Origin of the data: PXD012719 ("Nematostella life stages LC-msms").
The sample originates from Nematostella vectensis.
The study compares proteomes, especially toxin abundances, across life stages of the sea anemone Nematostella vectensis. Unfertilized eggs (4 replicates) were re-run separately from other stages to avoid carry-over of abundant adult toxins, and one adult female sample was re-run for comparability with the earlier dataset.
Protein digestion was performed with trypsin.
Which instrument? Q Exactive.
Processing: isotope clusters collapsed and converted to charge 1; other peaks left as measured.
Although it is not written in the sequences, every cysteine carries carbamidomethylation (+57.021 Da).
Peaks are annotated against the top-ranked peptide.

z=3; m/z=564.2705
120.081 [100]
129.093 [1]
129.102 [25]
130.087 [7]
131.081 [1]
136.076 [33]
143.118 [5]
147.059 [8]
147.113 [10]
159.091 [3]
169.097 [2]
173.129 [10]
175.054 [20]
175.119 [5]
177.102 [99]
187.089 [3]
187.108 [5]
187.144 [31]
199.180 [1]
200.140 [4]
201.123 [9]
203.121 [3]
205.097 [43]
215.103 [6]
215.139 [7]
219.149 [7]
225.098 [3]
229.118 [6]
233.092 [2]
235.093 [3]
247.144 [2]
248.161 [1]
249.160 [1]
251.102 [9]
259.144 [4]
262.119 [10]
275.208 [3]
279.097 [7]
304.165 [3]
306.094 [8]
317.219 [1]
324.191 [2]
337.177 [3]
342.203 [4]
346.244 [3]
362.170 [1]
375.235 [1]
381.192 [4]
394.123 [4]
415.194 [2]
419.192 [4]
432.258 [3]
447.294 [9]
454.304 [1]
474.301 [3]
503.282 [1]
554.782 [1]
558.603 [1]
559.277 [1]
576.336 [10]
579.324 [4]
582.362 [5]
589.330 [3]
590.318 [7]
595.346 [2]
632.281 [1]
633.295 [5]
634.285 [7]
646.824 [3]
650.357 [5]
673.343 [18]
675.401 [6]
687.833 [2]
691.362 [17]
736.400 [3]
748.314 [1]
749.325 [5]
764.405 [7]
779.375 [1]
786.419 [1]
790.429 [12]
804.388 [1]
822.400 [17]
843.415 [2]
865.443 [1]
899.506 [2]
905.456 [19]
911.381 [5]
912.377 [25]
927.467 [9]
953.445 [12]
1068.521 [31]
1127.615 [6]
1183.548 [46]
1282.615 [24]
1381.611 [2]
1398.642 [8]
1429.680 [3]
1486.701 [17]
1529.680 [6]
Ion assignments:
y1+ +K 147.113
y2+ +K 275.208
y3+ +A 346.244
y4+ +T 447.294
y5+ +E 576.336
y6+ +V 675.401
y7+ +D 790.429
y8+ +D 905.456
y9+ +Y 1068.521
y10+ +D 1183.548
y11+ +V 1282.615
y12+ +F 1429.680
y13+ +G 1486.701
b2+ +GF 205.097
b3+ +G 262.119
y1-H2O+ 129.102
y1-NH3+ 130.087
y11-NH3++ 633.295
b2-H2O+ 187.089
a2+ 177.102
internal VD-CO 187.108
internal AK 200.140
internal VE-CO 201.123
internal VD 215.103
internal FV-CO 219.149
internal VE 229.118
internal FV 247.144
internal DY-CO 251.102
internal DY 279.097
internal GFV 304.165
internal FVD 362.170
internal DYD 394.123
internal GFVD 419.192
immonium F 120.081
immonium Y 136.076
Proposed peptide: GFGFVDYDDVETAKK 99%
Mods: none
Formula: C77H111N17O26
Calculated mass: 1689.7886 Da
Error: +0.6 ppm
Share of listed intensity explained: 64%
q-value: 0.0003
Protein: Serine/arginine-rich splicing factor 2 (NEMVEDRAFT_v1g244349, A7SCR4)
Location: 516-530
Neutral mass: 1689.790 Da
Residues whose order the peaks leave open: G1-F2